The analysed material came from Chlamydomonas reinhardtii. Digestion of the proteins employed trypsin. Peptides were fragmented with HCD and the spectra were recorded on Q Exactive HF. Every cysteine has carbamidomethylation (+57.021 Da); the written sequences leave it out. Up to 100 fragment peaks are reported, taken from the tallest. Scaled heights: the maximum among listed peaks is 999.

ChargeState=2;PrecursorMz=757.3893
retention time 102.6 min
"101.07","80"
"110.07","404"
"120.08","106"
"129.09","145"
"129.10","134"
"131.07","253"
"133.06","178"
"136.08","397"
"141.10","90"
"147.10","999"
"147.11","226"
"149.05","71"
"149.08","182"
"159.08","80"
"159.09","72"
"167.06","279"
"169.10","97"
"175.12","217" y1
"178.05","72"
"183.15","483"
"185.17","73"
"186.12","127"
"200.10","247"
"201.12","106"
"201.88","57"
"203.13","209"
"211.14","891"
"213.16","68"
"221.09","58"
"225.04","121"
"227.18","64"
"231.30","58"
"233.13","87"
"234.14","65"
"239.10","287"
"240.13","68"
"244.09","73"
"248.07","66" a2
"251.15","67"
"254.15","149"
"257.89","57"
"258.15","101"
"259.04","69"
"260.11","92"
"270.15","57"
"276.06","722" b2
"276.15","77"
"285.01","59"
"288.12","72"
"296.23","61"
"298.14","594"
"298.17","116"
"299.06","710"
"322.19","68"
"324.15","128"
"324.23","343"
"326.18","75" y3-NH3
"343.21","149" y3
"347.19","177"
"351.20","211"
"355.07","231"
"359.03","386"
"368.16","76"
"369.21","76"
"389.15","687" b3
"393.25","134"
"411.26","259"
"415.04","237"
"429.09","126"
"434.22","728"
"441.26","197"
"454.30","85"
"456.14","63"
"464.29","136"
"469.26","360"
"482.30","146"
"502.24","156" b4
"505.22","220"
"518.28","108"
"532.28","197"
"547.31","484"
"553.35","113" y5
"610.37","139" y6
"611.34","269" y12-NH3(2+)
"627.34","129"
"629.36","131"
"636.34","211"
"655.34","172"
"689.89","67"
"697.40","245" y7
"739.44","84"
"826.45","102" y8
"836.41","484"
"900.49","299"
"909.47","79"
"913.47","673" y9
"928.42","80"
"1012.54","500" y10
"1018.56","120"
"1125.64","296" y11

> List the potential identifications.
1. DCLLVSESGPLPAR - 99%

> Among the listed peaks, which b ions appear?
b2, b3 and b4.